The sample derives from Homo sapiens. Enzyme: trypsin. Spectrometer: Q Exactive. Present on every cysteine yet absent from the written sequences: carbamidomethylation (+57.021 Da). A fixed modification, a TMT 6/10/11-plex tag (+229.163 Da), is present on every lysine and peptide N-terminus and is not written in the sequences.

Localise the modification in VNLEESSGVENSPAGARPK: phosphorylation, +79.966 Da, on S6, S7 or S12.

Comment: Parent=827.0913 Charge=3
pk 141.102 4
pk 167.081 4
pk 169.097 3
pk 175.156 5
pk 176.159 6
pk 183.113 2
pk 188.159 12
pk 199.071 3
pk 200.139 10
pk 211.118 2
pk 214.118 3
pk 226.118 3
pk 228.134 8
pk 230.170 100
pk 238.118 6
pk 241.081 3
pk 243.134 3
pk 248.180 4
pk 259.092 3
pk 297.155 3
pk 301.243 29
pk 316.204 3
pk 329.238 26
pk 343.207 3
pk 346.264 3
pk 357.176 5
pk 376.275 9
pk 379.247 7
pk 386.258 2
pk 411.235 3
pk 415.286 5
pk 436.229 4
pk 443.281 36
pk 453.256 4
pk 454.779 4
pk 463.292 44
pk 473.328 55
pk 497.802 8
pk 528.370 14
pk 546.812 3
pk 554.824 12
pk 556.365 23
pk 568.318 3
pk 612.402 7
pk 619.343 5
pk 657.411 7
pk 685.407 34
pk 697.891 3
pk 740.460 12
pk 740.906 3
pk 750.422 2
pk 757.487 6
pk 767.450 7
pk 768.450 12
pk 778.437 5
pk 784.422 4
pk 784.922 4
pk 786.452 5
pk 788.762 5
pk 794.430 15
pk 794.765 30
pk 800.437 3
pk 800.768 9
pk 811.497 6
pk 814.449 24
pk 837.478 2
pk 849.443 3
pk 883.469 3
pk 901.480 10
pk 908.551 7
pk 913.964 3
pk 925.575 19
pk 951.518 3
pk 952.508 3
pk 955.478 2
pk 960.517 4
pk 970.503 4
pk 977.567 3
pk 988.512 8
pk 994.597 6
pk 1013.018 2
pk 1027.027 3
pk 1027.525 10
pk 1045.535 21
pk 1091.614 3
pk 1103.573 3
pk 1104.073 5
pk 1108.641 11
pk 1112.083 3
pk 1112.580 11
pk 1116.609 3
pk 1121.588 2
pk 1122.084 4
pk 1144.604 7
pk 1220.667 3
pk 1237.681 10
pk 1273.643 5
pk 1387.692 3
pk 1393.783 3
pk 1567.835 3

With the modification at S12, the peptide reads VNLEESSGVENS[+79.9663]PAGARPK. b7 at 988.512, b8 at 1045.535 and b9 at 1144.604: consistent with S12, not with S7. Agreement with b6 at 901.480, b7 at 988.512 and b8 at 1045.535 is found for S12 but not for S6.

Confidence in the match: very strong, 99%
Explained peaks:
- cleaved tag, 230.17
- y2, 473.33
- y7^2+, 463.29
- b2, 443.28
- b4, 685.41
- precursor-H3PO4^3+ 13C, 794.77
- a1, 301.24
- b1, 329.24
- b5, 814.45
- b3, 556.37
- b8, 1045.54
- y7, 925.58
- precursor-H3PO4^3+, 794.43
- a3, 528.37
- y9-H3PO4^2+, 554.82
- y5-NH3, 740.46
- y9-H3PO4, 1108.64
- y10-H3PO4, 1237.68
- b6, 901.48
- internal NL-CO, 200.14
- b8-H2O, 1027.53
- y1, 376.28
- y8-H3PO4^2+, 497.80
- b7, 988.51
- internal NL, 228.13
- b9, 1144.60
- y3-NH3, 612.40
- y7-NH3, 908.55
- y5^2+, 379.25
- a4, 657.41
- y5, 757.49
- y6-NH3, 811.50
- y8-H3PO4, 994.60
- a5, 786.45
- b10, 1273.64
- internal NLE, 357.18
- y10-H3PO4^2+, 619.34
- a2, 415.29
- internal PA-CO, 141.10
- b7-H2O, 970.50
- internal PAGAR, 453.26
- y14-H3PO4^2+ 13C, 784.92
- y7-NH3^2+, 454.78
- a7, 960.52
- y14-H3PO4^2+, 784.42
- y14-H3PO4, 1567.84
- b11, 1387.69
- y12-H3PO4, 1393.78
- internal PA, 169.10
- a9, 1116.61
- internal LE, 243.13
- y13-H3PO4^2+, 740.91
- y18-H3PO4^2+, 1027.03
- internal PAG, 226.12
- internal EE, 259.09
- internal EE-H2O, 241.08
- b6-H2O, 883.47
- internal PAGA, 297.16